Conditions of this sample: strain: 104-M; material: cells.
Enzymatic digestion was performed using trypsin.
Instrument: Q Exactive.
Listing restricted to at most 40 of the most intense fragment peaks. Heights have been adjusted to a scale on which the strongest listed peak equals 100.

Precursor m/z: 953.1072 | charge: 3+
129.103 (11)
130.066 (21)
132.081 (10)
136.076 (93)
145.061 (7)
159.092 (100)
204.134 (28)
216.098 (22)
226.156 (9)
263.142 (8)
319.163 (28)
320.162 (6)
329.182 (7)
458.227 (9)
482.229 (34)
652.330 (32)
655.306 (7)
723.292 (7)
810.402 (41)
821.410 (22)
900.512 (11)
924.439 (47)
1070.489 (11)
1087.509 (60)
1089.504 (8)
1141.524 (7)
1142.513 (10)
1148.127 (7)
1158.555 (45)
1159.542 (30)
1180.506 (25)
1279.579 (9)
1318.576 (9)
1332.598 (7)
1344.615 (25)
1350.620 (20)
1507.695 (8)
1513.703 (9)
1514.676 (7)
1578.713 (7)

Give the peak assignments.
{"204.134": "y(2) +GK", "319.163": "y(3) +D", "482.229": "y(4) +Y", "652.330": "y(6) +GL", "810.402": "y(8) +GT", "924.439": "y(9) +N", "1087.509": "y(10) +Y", "1158.555": "y(11) +A", "1344.615": "y(12) +W", "1507.695": "y(13) +Y", "1578.713": "y(14) +A", "145.061": "b(2) +SG", "216.098": "b(3) +A", "329.182": "b(4) +L", "458.227": "b(5) +E", "1180.506": "b(12)", "1279.579": "b(13) +V", "1350.620": "b(14) +A", "1513.703": "b(15) +Y", "129.103": "y(1)-H2O", "1070.489": "y(10)-NH3", "1141.524": "y(11)-NH3", "1332.598": "b(14)-H2O", "136.076": "imm Y", "159.092": "imm W"}

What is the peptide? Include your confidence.
SGALESGFTQSDVAYWAYNGTGLYDGK
Estimated probability: 99%

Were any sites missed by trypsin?
No, none.